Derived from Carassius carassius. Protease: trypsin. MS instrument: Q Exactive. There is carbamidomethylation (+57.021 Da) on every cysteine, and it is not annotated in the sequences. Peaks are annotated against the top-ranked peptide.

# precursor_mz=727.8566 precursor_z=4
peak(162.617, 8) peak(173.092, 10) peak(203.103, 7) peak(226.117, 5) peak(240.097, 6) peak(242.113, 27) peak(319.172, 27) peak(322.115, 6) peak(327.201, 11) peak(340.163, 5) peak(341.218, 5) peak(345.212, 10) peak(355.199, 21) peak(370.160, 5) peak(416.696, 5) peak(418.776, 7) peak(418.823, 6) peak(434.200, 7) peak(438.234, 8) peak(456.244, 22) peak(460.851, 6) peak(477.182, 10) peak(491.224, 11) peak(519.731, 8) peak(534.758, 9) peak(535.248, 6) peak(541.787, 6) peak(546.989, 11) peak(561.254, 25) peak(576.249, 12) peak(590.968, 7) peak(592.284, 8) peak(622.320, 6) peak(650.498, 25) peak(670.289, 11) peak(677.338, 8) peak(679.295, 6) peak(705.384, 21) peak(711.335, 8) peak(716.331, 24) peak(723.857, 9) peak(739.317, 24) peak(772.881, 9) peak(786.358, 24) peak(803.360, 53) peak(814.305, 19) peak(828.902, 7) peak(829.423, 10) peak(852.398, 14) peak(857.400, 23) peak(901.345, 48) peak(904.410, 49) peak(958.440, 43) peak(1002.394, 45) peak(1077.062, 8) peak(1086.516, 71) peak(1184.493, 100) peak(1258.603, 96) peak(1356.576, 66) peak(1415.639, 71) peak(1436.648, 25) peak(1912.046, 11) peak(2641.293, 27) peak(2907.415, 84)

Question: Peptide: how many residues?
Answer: 26 residues.

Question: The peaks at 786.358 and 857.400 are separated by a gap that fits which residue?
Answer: Between the peaks lies a gap of 71.042, matching alanine (A), for which the residue mass is 71.037.

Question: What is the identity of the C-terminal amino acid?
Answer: Lysine, K.

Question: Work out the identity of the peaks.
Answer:
345.212,y3
592.284,y5
786.358,y7
857.400,y8
958.440,y9
1415.639,y13
828.902,y15(2+)
677.338,y24(4+)
477.182,b4
576.249,b5
739.317,b6
370.160,b6(2+)
852.398,b7
491.224,b8(2+)
519.731,b9(2+)
327.201,y3-18
711.335,y6-18
322.115,b3-18
561.254,b10-18(2+)

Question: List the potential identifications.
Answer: SDHHVYLEGTLLKPNM[Oxidation]VTAGHSCPTK
Estimated probability: 0.99